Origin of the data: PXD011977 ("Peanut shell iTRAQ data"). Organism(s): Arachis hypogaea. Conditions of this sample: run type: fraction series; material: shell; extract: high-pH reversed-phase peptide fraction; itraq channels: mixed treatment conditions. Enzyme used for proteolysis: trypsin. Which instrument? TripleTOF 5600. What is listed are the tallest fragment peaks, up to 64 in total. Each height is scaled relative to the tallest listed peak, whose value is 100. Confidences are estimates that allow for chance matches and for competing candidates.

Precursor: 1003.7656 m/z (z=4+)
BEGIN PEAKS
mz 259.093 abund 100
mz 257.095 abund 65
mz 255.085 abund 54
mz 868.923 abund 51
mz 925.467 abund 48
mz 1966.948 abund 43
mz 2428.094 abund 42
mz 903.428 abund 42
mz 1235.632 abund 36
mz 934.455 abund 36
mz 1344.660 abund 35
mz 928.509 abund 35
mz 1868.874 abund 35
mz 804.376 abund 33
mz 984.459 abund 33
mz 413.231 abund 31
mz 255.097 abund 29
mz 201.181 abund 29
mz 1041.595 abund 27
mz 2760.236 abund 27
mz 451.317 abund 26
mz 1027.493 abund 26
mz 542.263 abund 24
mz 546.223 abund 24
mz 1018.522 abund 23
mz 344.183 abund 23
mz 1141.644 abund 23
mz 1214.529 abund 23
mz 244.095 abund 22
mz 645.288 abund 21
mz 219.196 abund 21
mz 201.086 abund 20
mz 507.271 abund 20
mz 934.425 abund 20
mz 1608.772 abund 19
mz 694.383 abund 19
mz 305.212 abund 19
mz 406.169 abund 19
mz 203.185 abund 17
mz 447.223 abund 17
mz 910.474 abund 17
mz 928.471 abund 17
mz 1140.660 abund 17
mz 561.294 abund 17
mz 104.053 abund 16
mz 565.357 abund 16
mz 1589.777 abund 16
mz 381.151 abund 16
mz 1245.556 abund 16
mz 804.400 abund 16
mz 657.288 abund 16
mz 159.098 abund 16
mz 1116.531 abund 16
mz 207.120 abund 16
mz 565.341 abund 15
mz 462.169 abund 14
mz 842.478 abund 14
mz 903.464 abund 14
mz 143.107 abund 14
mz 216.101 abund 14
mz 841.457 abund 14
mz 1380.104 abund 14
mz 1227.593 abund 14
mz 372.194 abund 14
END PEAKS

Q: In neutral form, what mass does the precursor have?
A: 4011.033 Da, the result of (m/z minus 1.00728) times 4.

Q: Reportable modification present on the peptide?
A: Yes. Reportable: an iTRAQ 8-plex tag on the N-terminus and an iTRAQ 8-plex tag on K30.

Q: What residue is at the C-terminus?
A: K = lysine.

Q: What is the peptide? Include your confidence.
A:
* [iTRAQ8plex]-SDFRDPVNIGSDEMVSMNEMAEIVLSFENK[iTRAQ8plex], probability 0.99

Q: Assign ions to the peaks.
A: 104.053 imm. M, 305.212 intact tag, 451.317 y1+, 507.271 b2+, 561.294 b7++, 565.357 y2+, 804.400 b12++, 841.457 y4+, 868.923 b13++, 925.467 b5+, 928.509 y5+, 934.455 b14++, 1027.493 b16++, 1041.595 y6+, 1140.660 y7+, 1235.632 b8+, 1380.104 b22++, 1589.777 b12-H2O+, 1966.948 b15+, 2428.094 b19+

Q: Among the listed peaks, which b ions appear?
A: b2, b5, b7, b8, b12, b13, b14, b15, b16, b19 and b22.

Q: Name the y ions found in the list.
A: y1, y2, y4, y5, y6 and y7.